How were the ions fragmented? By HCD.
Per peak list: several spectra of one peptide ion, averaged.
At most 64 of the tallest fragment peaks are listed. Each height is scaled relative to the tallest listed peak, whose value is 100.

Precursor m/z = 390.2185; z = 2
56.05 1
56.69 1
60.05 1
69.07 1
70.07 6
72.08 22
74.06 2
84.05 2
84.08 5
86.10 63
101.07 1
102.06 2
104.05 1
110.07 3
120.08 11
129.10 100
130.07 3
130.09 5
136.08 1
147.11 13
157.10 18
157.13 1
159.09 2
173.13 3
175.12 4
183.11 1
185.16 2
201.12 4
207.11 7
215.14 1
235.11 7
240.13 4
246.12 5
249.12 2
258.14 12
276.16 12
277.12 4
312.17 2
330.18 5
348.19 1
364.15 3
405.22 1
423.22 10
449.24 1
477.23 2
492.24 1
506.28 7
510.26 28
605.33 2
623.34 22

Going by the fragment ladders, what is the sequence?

Neutral precursor mass: 778.422 Da, from m/z 390.2185 at charge 2+.

y series from the C-terminal end, starting value H2O + H+ (19.018):
y1 147.11: +128.09 = K
y2 276.16: +129.05 = E
y3 423.22: +147.06 = F
y4 510.26: +87.04 = S
y5 623.34: +113.08 = L/I
Last y ion to whole peptide (MH+): 156.09 = a gap, perhaps R, or G + V

From these steps alone: (156.09 Da)LSFEK. Leu and Ile weigh the same, so both are written L.

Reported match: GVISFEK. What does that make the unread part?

156.09 = GV (calculated 156.090)
Whole peptide: calculated 778.423 Da, measured 778.422.

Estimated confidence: 0.99
Ion assignments: 60.05 is imm S, 72.08 is imm V, 84.05 is imm E-H2O, 84.08 is imm K-NH3, 86.10 is imm L/I, 102.06 is imm E, 120.08 is imm F, 129.10 is a2, 130.09 is y1-NH3, 147.11 is y1, 157.10 is b2, 173.13 is int. IS-CO, 183.11 is int. IS-H2O, 201.12 is int. IS, 207.11 is int. SF-CO, 235.11 is int. SF, 249.12 is int. FE-CO, 258.14 is y2-H2O, 276.16 is y2, 277.12 is int. FE, 312.17 is y5^2+, 330.18 is int. ISF-H2O, 348.19 is int. ISF, 364.15 is int. SFE, 423.22 is y3, 477.23 is int. ISFE, 492.24 is y4-H2O, 510.26 is y4, 605.33 is y5-H2O, 623.34 is y5